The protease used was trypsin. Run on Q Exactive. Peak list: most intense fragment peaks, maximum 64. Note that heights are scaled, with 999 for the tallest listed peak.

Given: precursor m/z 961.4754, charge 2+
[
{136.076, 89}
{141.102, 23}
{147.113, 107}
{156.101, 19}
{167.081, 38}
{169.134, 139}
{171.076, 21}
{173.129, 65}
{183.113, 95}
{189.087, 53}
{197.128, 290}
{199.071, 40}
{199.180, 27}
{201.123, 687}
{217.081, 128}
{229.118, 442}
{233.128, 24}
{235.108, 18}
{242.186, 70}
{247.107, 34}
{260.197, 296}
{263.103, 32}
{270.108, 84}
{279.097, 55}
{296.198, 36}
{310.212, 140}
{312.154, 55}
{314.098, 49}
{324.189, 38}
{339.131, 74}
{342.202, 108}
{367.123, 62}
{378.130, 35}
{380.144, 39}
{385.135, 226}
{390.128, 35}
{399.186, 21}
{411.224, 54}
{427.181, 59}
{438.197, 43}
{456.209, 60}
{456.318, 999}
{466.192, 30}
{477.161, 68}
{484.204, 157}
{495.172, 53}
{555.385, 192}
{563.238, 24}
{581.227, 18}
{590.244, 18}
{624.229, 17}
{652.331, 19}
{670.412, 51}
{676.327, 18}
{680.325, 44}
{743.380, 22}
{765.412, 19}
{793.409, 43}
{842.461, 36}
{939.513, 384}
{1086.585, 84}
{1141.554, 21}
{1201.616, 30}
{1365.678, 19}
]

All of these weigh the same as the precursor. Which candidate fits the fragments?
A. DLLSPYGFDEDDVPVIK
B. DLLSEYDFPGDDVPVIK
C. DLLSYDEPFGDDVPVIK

B, namely DLLSEYDFPGDDVPVIK. Per candidate, the matched b and y ions number 7 for A, 11 for B and 9 for C.

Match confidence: very high
Ion assignments:
y1 147.113
y2 260.197
y4 456.318
y5 555.385
y6 670.412
y8 842.461
y9 939.513
y10 1086.585
y11 1201.616
b2 229.118
b3 342.202
y2-H2O 242.186
b3-H2O 324.189
b4-H2O 411.224
a2 201.123
internal VP-CO 169.134
internal SE-CO 189.087
internal VP 197.128
internal SE-H2O 199.071
internal SE 217.081
internal DF-CO 235.108
internal DF 263.103
internal PGD 270.108
internal YD 279.097
internal VPV 296.198
internal PVI 310.212
internal DVP 312.154
internal SEY 380.144
internal PGDD 385.135
internal DDVP 427.181
internal PGDDV 484.204
internal SEYD 495.172
Y immonium 136.076